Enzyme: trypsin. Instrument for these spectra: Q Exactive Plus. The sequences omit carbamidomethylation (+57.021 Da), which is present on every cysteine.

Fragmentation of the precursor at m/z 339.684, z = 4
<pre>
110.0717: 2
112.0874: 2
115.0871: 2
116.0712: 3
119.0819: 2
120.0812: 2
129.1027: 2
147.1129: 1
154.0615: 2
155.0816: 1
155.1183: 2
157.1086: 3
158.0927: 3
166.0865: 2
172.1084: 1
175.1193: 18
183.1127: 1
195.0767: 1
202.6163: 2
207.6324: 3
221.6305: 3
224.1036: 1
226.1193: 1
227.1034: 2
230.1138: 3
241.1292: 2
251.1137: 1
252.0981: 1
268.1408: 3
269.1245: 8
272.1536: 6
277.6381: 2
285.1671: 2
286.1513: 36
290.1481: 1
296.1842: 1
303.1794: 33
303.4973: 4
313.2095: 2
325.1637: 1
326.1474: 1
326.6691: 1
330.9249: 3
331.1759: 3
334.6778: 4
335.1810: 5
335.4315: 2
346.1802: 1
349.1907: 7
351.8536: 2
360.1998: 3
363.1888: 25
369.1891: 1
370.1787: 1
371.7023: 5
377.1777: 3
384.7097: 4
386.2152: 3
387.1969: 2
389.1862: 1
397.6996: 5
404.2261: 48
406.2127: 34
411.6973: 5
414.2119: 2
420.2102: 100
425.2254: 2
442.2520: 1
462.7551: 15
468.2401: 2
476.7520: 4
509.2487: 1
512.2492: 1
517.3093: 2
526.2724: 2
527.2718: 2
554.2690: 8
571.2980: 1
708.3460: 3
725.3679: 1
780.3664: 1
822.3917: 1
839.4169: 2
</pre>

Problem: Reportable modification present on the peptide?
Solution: None.

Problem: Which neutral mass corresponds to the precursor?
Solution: 1354.707 Da, from (m/z − 1.00728) × 4.

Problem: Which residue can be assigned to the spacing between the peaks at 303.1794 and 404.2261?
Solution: The separation is 101.0467, consistent with threonine (T) at residue mass 101.0477.

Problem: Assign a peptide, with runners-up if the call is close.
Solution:
- RREEPGNITQR (0.99)

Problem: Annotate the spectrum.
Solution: {"420.2102": "b7²⁺", "404.2261": "y3", "286.1513": "b4²⁺", "303.1794": "y2", "363.1888": "b6²⁺", "175.1193": "y1", "269.1245": "int(PGN)", "554.2690": "b4-NH3", "411.6973": "b7-NH3²⁺", "335.1810": "precursor-H2O⁴⁺", "476.7520": "b8²⁺", "334.6778": "b5²⁺", "157.1086": "b2²⁺", "221.6305": "b3²⁺", "386.2152": "y3-H2O", "230.1138": "int(TQ)", "158.0927": "y1-NH3", "708.3460": "b6-NH3", "112.0874": "imm. R-NH3", "285.1671": "y2-H2O", "468.2401": "b8-NH3²⁺", "313.2095": "b2", "517.3093": "y4", "335.4315": "precursor-NH3⁴⁺", "527.2718": "b9²⁺", "387.1969": "y3-NH3", "227.1034": "int(EP)", "202.6163": "y3²⁺", "351.8536": "b9³⁺", "425.2254": "b3-NH3", "839.4169": "b7", "277.6381": "b4-NH3²⁺", "571.2980": "b4", "155.0816": "int(PG)", "512.2492": "int(REEP)", "822.3917": "b7-NH3", "296.1842": "b2-NH3", "442.2520": "b3", "725.3679": "b6"}

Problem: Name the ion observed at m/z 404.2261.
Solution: The signal at m/z 404.2261 corresponds to y3, namely the last 3 residues (TQR), charge 1+.